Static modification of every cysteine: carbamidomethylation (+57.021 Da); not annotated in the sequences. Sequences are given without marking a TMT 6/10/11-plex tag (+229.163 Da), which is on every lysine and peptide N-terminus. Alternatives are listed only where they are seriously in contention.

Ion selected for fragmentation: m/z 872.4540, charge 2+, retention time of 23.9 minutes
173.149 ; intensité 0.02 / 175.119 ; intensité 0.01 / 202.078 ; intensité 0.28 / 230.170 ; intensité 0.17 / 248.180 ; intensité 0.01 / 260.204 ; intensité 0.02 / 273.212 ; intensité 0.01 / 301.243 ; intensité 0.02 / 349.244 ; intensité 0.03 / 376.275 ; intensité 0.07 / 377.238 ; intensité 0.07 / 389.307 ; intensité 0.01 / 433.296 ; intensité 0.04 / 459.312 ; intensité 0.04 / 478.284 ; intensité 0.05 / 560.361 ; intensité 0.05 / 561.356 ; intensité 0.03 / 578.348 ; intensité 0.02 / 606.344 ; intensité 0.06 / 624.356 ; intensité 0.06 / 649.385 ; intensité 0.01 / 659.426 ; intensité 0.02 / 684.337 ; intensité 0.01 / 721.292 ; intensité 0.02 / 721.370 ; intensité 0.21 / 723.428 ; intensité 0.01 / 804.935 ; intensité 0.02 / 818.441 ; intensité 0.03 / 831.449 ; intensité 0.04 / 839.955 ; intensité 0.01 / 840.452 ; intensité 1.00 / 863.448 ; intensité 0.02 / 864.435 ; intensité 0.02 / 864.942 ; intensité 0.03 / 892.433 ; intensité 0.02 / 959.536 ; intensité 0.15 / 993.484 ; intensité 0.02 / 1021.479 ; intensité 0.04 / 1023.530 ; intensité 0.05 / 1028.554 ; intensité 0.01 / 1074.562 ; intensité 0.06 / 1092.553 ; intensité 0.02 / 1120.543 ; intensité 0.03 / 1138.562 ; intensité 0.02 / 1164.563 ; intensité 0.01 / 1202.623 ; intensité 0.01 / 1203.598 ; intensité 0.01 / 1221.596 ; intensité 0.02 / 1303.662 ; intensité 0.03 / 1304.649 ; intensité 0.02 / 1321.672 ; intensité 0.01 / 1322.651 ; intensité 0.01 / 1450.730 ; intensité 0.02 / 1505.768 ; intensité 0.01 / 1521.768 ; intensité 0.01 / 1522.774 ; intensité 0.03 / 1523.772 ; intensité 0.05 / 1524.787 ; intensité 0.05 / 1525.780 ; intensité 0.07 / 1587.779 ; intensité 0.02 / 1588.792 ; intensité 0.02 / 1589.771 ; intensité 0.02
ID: FTQN[Deamidated]GNEVTM[Oxidation]K
Match confidence: near certain
Modifications: deamidation on N4 and oxidation on M10; Theoretical neutral mass: 1742.8915 Da; Precursor mass error: +1.1 ppm; Matched intensity: 72%; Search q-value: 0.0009; Measured neutral mass: 1742.893 Da; Order not fixed by the main ion series: G5-N6
Peak annotations: whole tag (230.170), a1 (349.244), y1 (376.275), b1 (377.238), y2-CH4SO (459.312), b2 (478.284), y3-CH4SO (560.361), a3 (578.348), b3 (606.344), y3 (624.356), y4-CH4SO (659.426), y10^2 (684.337), b4 (721.370), y4 (723.428), parent-CH4SO^2 (840.452), parent-H2O^2 (863.448), a6 (864.435), b6 (892.433), y7-CH4SO (959.536), a7 (993.484), b7 (1021.479), y7 (1023.530), y8-CH4SO (1074.562), a8 (1092.553), b8 (1120.543), y8 (1138.562), y9-CH4SO (1202.623), b9-H2O (1203.598), b9 (1221.596), y10-CH4SO (1303.662)

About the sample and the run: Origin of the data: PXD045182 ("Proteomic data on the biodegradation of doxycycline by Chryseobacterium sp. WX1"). Organism(s): Chryseobacterium sp. P567. Experimental condition: strain: WX1; material: cells; time: 24 h; medium: doxycycline degradation medium. Proteolysis was carried out with trypsin. Instrument: Orbitrap Exploris 480 (fragmentation by HCD).